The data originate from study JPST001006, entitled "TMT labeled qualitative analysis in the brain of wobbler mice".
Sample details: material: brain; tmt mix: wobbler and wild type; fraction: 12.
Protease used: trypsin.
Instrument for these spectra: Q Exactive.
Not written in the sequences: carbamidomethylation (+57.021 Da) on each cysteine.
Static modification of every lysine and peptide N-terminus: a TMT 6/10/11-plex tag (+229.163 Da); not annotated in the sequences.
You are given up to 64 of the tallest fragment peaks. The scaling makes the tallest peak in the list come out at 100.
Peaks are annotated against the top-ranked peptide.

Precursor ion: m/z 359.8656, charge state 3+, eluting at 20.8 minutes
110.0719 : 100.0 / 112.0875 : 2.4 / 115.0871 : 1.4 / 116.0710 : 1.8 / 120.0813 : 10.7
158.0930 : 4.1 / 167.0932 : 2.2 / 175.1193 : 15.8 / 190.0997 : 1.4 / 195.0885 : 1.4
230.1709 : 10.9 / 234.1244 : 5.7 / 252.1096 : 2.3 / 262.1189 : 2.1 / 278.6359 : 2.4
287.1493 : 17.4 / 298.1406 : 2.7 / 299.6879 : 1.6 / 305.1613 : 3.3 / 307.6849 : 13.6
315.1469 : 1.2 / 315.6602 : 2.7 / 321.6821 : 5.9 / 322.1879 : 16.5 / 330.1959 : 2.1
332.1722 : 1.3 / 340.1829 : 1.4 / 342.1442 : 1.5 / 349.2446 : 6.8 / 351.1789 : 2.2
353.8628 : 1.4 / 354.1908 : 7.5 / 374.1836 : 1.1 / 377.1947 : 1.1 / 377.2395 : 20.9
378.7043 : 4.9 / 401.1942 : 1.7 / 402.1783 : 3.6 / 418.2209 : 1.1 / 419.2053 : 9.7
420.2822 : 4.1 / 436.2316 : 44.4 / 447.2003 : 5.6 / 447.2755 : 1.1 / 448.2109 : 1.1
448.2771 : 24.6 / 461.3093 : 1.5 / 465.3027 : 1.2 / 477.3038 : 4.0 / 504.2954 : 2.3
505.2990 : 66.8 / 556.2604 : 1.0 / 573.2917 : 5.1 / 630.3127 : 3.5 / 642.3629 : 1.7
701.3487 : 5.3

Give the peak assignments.
110.0719 [immonium H] | 112.0875 [immonium R-NH3] | 120.0813 [immonium F] | 158.0930 [y1-NH3] | 167.0932 [internal-GH-CO] | 175.1193 [y1] | 195.0885 [internal-GH] | 230.1709 [intact tag] | 234.1244 [internal-NF-CO] | 252.1096 [internal-HN] | 262.1189 [internal-NF] | 278.6359 [y4-NH3²⁺] | 287.1493 [y4²⁺] | 305.1613 [y2-NH3] | 315.6602 [y5²⁺] | 321.6821 [b4²⁺] | 322.1879 [y2] | 349.2446 [a1] | 351.1789 [y6²⁺] | 353.8628 [parent-H2O³⁺] | 354.1908 [parent-NH3³⁺] | 377.2395 [b1] | 378.7043 [b5²⁺] | 418.2209 [y3-H2O] | 419.2053 [y3-NH3] | 420.2822 [a2] | 436.2316 [y3] | 448.2771 [b2] | 477.3038 [a3] | 505.2990 [b3] | 556.2604 [y4-NH3] | 573.2917 [y4] | 630.3127 [y5] | 642.3629 [b4] | 701.3487 [y6]

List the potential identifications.
- FAGHNFR - 99%

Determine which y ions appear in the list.
y1, y2, y3, y4, y5 and y6.

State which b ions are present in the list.
b1, b2, b3, b4 and b5.

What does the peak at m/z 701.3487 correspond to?
The ion observed at m/z 701.3487 is y6. It represents the last 6 residues (AGHNFR), charge 1+.

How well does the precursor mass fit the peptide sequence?
The calculated m/z equals 359.8646; accordingly, the error equals +2.9 ppm.